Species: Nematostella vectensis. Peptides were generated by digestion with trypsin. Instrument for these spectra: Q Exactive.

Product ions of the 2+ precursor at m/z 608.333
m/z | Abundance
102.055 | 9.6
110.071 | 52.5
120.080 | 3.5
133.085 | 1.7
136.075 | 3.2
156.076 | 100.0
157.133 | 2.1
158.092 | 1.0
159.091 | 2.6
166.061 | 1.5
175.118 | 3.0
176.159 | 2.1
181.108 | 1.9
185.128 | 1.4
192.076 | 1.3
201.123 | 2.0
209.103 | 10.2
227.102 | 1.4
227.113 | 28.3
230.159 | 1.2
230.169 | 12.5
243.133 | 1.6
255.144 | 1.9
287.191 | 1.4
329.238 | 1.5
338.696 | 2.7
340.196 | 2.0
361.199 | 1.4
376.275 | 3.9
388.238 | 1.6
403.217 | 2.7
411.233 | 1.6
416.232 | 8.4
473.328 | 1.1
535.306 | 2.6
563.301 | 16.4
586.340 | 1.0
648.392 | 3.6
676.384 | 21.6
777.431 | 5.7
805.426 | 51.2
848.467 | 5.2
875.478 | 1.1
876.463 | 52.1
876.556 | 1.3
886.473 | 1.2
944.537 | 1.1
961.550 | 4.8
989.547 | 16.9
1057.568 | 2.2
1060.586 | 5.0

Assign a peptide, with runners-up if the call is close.
(tmt)-GEFLEALAH 0.99

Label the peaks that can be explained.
{"imm. E": 102.06, "imm. H": 110.07, "imm. F": 120.08, "y1+": 156.08, "int. AL-CO": 157.13, "int. AL": 185.13, "y2-H2O+": 209.10, "y2+": 227.11, "cleaved tag": 230.17, "int. LE": 243.13, "b1+": 287.19, "y3+": 340.20, "a2+": 388.24, "y4+": 411.23, "b2+": 416.23, "a3+": 535.31, "b3+": 563.30, "a4+": 648.39, "b4+": 676.38, "a5+": 777.43, "b5+": 805.43, "a6+": 848.47, "b6+": 876.46, "a7+": 961.55, "b7+": 989.55, "b8+": 1060.59}

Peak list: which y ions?
y1, y2, y3 and y4.

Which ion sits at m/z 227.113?
The ion observed at m/z 227.113 is y2+. It represents the last 2 residues (AH), charge 1+.

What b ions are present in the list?
b1, b2, b3, b4, b5, b6, b7 and b8.

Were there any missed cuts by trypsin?
The peptide contains none.